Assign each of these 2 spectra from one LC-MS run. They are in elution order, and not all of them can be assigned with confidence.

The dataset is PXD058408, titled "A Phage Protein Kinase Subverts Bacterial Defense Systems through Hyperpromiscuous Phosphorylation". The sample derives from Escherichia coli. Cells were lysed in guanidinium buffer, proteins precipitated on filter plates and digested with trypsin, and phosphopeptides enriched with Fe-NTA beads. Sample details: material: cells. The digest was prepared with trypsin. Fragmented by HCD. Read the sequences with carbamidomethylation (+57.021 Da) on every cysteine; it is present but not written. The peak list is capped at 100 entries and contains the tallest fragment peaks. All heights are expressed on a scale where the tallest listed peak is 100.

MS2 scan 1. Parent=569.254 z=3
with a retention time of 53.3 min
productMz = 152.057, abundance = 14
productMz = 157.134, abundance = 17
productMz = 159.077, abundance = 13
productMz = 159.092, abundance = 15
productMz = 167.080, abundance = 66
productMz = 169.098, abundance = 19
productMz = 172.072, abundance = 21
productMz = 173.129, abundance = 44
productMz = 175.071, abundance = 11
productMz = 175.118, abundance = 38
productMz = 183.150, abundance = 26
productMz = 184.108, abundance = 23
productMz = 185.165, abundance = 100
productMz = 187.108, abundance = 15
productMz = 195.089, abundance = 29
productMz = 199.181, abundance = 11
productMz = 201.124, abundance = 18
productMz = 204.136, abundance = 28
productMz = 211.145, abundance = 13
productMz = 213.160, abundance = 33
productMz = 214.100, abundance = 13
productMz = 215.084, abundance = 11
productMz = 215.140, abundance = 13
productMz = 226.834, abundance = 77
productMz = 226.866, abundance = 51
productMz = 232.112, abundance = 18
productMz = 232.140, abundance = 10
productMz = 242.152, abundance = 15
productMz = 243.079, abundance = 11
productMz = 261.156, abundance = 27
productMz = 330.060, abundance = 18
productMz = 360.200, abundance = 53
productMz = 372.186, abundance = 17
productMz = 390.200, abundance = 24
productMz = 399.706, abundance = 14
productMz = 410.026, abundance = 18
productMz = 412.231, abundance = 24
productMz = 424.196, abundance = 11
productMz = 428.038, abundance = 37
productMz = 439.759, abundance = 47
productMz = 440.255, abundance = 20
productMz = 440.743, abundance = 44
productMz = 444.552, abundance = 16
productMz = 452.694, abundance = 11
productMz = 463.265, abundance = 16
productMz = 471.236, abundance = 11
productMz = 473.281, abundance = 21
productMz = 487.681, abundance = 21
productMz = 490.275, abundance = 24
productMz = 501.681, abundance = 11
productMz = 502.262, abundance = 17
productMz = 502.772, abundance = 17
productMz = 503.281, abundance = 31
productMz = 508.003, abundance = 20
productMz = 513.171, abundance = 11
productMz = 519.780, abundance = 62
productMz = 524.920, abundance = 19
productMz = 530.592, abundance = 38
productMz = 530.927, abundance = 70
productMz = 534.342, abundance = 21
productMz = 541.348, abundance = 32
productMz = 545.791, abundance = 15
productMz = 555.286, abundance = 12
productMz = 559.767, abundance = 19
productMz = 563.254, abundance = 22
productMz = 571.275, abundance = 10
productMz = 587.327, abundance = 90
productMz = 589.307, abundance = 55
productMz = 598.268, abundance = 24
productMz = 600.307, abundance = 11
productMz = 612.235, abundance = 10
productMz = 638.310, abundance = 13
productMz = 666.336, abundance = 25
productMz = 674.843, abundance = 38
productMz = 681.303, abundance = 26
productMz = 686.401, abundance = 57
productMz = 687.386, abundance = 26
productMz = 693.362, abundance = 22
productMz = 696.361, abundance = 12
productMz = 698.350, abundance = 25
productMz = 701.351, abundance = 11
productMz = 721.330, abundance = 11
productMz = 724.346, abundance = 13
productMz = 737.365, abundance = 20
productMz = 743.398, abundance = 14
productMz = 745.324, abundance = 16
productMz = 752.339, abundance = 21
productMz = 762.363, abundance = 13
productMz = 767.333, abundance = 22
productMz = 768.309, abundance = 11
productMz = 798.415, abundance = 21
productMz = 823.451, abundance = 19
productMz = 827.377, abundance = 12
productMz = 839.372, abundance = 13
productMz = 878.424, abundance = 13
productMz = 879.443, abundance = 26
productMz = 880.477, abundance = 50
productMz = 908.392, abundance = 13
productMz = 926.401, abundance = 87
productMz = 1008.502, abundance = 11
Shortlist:
1. QMGNS[+79.9663]EVGHVNLGAGR (confidence 99%)
Order taken from the database: Q1-E6, G13-A14
Annotated peaks:
* 175.118 = y1 +R
* 232.140 = y2 +G
* 360.200 = y4 +GA
* 473.281 = y5 +L
* 587.327 = y6 +N
* 686.401 = y7 +V
* 823.451 = y8 +H
* 412.231 = y8²⁺
* 880.477 = y9 +G
* 440.743 = y9²⁺
* 490.275 = y10²⁺ +V
* 545.791 = y11-H2O²⁺
* 589.307 = y12-H3PO4²⁺
* 674.843 = y14-H3PO4²⁺
* 243.079 = b2-NH3
* 501.681 = b9-H2O²⁺
* 232.112 = a2
* 563.254 = precursor-H2O³⁺
* 242.152 = internal LGA

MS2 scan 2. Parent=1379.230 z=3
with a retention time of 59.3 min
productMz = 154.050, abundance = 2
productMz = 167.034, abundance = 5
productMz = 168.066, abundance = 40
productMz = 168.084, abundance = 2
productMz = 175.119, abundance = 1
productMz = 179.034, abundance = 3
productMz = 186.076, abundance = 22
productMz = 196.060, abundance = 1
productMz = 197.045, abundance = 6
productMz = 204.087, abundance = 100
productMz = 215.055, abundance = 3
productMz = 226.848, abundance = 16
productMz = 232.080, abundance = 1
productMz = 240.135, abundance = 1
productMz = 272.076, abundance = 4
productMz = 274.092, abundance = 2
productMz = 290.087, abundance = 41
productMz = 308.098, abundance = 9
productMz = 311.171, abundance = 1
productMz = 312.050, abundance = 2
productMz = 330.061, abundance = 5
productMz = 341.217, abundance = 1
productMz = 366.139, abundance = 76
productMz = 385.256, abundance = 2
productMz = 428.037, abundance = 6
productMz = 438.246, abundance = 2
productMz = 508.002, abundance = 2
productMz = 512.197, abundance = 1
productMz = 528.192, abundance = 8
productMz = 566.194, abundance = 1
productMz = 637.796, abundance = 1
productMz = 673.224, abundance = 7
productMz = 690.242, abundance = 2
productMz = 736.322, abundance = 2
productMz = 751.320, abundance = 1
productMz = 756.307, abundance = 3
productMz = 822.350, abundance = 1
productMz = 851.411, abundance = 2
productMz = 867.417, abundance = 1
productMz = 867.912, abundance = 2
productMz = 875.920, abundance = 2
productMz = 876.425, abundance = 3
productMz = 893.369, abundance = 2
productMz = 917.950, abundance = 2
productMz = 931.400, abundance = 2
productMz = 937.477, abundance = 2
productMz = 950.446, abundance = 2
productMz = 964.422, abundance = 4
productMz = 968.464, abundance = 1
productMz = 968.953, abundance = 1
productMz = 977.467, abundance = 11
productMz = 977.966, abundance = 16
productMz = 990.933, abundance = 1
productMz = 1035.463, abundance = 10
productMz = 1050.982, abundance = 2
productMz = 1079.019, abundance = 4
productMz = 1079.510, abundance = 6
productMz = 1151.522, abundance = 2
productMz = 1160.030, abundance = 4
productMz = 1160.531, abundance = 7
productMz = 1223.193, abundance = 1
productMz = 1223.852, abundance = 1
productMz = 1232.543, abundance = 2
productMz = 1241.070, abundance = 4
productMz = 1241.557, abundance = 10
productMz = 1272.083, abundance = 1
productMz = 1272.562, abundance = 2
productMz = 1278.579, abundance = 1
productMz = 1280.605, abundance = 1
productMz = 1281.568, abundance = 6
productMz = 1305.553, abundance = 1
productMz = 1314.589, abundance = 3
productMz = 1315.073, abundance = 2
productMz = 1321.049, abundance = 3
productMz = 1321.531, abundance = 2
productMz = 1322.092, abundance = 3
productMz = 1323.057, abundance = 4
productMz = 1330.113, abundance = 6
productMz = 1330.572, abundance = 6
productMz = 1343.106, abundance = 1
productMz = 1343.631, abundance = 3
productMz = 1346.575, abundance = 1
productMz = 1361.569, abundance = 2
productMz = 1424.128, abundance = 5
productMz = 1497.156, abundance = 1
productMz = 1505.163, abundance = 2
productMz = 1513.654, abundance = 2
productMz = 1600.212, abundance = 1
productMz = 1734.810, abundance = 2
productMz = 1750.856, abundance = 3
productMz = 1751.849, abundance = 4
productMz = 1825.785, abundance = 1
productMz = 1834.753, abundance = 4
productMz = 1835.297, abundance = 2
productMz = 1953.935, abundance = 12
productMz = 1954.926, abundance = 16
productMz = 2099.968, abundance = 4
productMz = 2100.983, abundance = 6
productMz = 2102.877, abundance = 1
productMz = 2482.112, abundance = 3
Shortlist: unknown